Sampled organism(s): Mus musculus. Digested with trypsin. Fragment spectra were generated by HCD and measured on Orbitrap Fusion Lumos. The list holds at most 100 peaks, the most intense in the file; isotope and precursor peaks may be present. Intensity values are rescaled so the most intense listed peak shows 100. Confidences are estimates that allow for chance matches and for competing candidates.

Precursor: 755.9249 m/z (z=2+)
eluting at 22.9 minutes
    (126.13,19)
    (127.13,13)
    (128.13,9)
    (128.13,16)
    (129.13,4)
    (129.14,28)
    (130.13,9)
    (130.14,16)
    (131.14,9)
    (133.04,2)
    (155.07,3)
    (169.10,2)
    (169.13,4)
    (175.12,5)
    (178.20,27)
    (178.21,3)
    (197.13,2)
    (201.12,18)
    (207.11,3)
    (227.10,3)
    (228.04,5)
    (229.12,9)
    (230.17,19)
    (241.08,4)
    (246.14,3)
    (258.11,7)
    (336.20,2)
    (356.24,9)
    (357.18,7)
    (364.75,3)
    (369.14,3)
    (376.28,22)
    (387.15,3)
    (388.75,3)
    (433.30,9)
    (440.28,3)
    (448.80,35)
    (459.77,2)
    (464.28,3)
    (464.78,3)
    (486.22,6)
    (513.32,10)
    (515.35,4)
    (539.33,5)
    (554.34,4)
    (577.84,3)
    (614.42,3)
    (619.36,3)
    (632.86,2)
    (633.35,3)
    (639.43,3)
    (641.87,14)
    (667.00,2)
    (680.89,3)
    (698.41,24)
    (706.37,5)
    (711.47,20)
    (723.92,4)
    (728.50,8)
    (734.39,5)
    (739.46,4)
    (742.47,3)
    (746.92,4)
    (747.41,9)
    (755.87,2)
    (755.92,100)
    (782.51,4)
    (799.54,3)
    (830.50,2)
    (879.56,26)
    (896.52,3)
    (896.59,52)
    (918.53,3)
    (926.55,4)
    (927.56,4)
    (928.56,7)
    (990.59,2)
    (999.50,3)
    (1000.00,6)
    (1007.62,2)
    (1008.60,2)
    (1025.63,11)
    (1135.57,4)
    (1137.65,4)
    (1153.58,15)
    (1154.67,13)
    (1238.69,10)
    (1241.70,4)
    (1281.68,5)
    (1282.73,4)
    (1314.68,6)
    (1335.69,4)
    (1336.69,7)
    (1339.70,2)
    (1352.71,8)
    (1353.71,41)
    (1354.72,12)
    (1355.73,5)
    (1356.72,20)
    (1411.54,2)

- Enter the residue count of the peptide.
  The peptide has 11 residues.

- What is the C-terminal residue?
  The residue is lysine (K).

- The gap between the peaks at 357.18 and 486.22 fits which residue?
  The gap equals 129.04 and corresponds to glutamate (E), which has a residue mass of 129.04.

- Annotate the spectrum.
  376.28 [y1] | 728.50 [y4] | 799.54 [y5] | 896.59 [y6] | 448.80 [y6^2+] | 1025.63 [y7] | 513.32 [y7^2+] | 1154.67 [y8] | 577.84 [y8^2+] | 1282.73 [y9] | 641.87 [y9^2+] | 698.41 [y10^2+] | 229.12 [b2] | 357.18 [b3] | 486.22 [b4] | 1135.57 [b10] | 515.35 [y2-17] | 614.42 [y3-17] | 711.47 [y4-17] | 782.51 [y5-17] | 879.56 [y6-17] | 440.28 [y6-17^2+] | 1007.62 [y7-18] | 1008.60 [y7-17] | 1137.65 [y8-17] | 632.86 [y9-18^2+] | 633.35 [y9-17^2+] | 201.12 [a2] | 746.92 [prec-18^2+] | 747.41 [prec-17^2+] | 755.92 [prec^2+] | 169.10 [int(PA)] | 169.13 [int(PV-28)] | 197.13 [int(PV)] | 227.10 [int(EP)] | 258.11 [int(QE)] | 369.14 [int(QEE-18)] | 387.15 [int(QEE)] | 230.17 [cleaved tag] | 126.13 [tag reporter] | 127.13 [tag reporter] | 128.13 [tag reporter] | 128.13 [tag reporter] | 129.13 [tag reporter] | 129.14 [tag reporter] | 130.13 [tag reporter] | 130.14 [tag reporter] | 131.14 [tag reporter]

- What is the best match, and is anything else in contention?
  DLQEEPAPVRK(+229.16) [99%]